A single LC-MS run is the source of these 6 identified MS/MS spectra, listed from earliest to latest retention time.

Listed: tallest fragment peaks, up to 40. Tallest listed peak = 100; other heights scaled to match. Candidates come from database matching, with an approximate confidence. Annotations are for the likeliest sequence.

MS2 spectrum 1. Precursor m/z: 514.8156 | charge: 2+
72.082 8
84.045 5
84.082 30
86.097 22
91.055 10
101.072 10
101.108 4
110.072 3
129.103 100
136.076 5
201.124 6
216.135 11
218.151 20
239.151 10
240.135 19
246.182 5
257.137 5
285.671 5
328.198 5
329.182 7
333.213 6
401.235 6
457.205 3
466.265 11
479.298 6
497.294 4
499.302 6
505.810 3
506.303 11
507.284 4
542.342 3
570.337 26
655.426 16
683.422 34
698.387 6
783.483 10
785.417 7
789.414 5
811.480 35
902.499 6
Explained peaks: 84.045 -> immonium Q-NH3, 84.082 -> immonium K-NH3, 86.097 -> immonium L/I, 101.072 -> immonium Q, 101.108 -> immonium K, 201.124 -> y2-NH3+, 218.151 -> y2+, 285.671 -> b5++, 328.198 -> y3-H2O+, 329.182 -> y3-NH3+, 333.213 -> b6-H2O++, 499.302 -> b4+, 505.810 -> p-H2O++, 506.303 -> p-NH3++, 542.342 -> a5+, 570.337 -> b5+, 655.426 -> a6+, 683.422 -> b6+, 783.483 -> a7+, 811.480 -> b7+
Sequences that fit:
* RLTQAIQKA: firm
Calculated monoisotopic mass: 1027.6138 Da; Error: +2.7 ppm; Organism: Homo sapiens; Precursor neutral mass: 1027.617 Da; Order taken from the database: R1-Q4, K8-A9
Probably co-isolated: KLDNQVSKV/2 at m/z 515.80, with 246.182 -> y2+, 698.387 -> b6+, 785.417 -> b7+, 789.414 -> y7+, 902.499 -> y8+

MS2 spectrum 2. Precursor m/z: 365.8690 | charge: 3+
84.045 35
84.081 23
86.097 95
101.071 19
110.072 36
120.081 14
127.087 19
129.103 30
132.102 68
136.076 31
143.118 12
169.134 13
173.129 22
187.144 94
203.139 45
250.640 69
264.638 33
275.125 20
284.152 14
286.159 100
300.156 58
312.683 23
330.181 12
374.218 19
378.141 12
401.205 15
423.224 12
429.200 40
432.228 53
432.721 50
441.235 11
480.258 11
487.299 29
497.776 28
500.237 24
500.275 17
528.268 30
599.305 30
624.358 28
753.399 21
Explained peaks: 84.045 -> immonium E-H2O, 86.097 -> immonium L/I, 101.071 -> immonium Q, 110.072 -> immonium H, 187.144 -> a2+, 312.683 -> y5++, 374.218 -> y3+, 432.228 -> y7-H2O++, 432.721 -> y7-NH3++, 441.235 -> y7++, 487.299 -> y4+, 497.776 -> y8++, 624.358 -> y5+, 753.399 -> y6+
Sequences that fit:
* TLQEHLRQA: firm
Calculated monoisotopic mass: 1094.5833 Da; Error: +1.7 ppm; Organism: Homo sapiens; Precursor neutral mass: 1094.585 Da; Order taken from the database: R7-A9

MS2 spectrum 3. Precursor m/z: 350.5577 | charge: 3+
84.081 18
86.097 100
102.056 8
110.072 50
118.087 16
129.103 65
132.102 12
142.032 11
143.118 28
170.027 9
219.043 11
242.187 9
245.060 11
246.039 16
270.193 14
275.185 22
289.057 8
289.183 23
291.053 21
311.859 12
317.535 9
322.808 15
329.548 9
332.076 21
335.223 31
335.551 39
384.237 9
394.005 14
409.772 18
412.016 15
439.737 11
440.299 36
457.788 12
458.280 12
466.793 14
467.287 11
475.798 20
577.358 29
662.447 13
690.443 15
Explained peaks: 84.081 -> immonium K-NH3, 86.097 -> immonium L/I, 110.072 -> immonium H, 118.087 -> y1+, 242.187 -> internal-IK, 270.193 -> b2+, 289.183 -> b5++, 409.772 -> b7++, 440.299 -> b4+, 457.788 -> b8-H2O++, 458.280 -> b8-NH3++, 466.793 -> b8++, 577.358 -> b5+, 662.447 -> a6+, 690.443 -> b6+
Sequences that fit:
* RLLGHIKNV: firm
Calculated monoisotopic mass: 1048.6505 Da; Error: +0.7 ppm; Organism: Homo sapiens; Precursor neutral mass: 1048.651 Da; Order taken from the database: R1-L2, L3-G4

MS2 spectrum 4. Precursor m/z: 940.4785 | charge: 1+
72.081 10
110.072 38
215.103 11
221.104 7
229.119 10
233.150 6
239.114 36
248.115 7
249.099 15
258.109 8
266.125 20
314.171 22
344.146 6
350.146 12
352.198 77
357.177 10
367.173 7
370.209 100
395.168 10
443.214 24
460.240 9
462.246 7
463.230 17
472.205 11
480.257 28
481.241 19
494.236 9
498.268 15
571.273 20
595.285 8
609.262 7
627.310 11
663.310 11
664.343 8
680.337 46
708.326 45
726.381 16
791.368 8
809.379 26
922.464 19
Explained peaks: 72.081 -> immonium V, 110.072 -> immonium H, 215.103 -> b2+, 221.104 -> internal-HT-H2O, 229.119 -> internal-VE, 233.150 -> y2+, 239.114 -> internal-HT, 258.109 -> internal-EQ, 266.125 -> internal-QH, 314.171 -> b3+, 344.146 -> internal-DVE, 352.198 -> y3-H2O+, 357.177 -> internal-VEQ, 367.173 -> internal-QHT, 370.209 -> y3+, 395.168 -> internal-EQH, 443.214 -> b4+, 472.205 -> internal-DVEQ, 480.257 -> y4-H2O+, 481.241 -> y4-NH3+, 494.236 -> internal-VEQH, 498.268 -> y4+, 571.273 -> b5+, 627.310 -> y5+, 680.337 -> a6+, 708.326 -> b6+, 726.381 -> y6+, 791.368 -> b7-H2O+, 809.379 -> b7+, 922.464 -> p-H2O+
Sequences that fit:
* VDVEQHTL: firm
Calculated monoisotopic mass: 939.4662 Da; Error: +5.4 ppm; Precursor neutral mass: 939.471 Da; Order taken from the database: V1-D2

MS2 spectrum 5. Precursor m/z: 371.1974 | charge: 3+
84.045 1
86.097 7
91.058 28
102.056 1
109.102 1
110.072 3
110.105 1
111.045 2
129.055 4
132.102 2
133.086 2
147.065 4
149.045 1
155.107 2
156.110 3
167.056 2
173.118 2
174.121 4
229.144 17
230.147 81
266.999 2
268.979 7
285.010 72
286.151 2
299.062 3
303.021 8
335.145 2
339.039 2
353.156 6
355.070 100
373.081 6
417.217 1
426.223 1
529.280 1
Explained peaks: 84.045 -> immonium E-H2O, 86.097 -> immonium L/I, 102.056 -> immonium E, 110.072 -> immonium H, 132.102 -> y1+, 417.217 -> b7-H2O++, 426.223 -> b7++
Sequences that fit:
* HEDRIISEL: good
Calculated monoisotopic mass: 1110.5669 Da; Error: +3.1 ppm; Organism: Homo sapiens; Precursor neutral mass: 1110.570 Da; Order taken from the database: H1-S7

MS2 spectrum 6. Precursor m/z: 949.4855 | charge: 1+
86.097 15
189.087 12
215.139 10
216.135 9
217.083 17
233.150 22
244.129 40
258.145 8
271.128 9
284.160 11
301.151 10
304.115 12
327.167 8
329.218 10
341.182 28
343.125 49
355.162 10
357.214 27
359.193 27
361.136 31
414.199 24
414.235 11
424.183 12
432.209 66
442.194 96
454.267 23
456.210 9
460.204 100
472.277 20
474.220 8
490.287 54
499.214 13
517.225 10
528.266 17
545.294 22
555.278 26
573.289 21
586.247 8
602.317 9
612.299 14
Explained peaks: 86.097 -> immonium L/I, 189.087 -> a2+, 215.139 -> y2-H2O+, 217.083 -> b2+, 233.150 -> y2+, 244.129 -> internal-SGV, 258.145 -> internal-IGS, 304.115 -> b3+, 357.214 -> internal-SGVI, 359.193 -> y4-H2O+, 361.136 -> b4+, 432.209 -> a5+, 442.194 -> b5-H2O+, 460.204 -> b5+, 472.277 -> y5-H2O+, 490.287 -> y5+, 545.294 -> a6+, 555.278 -> b6-H2O+, 573.289 -> b6+, 612.299 -> b7-H2O+
Sequences that fit:
* SESGVIGSTL: firm
Calculated monoisotopic mass: 948.4764 Da; Error: +1.9 ppm; Organism: Homo sapiens; Precursor neutral mass: 948.478 Da; Order taken from the database: S1-E2, G7-S8, T9-L10

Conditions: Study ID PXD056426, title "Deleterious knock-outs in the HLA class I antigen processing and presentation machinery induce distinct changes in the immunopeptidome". Sample: Homo sapiens. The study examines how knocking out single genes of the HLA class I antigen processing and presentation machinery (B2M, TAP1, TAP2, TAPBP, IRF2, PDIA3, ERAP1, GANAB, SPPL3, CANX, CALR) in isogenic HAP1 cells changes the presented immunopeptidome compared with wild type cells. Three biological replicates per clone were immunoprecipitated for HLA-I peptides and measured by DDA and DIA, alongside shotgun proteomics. HLA-I complexes immunoprecipitated with cross-linked W6/32 antibody from 10^8 cells, C18 desalting, iRT spike-in; Easy-nLC 1200 with 450 mm C18 column, 120 min gradient, Q Exactive HF-X, DDA Top20 and DIA. The sample: strain: HAP1; material: cultured cells; extract: HLA class I immunopeptides (W6/32 immunoprecipitation). No protease was added before measurement. These are HCD spectra.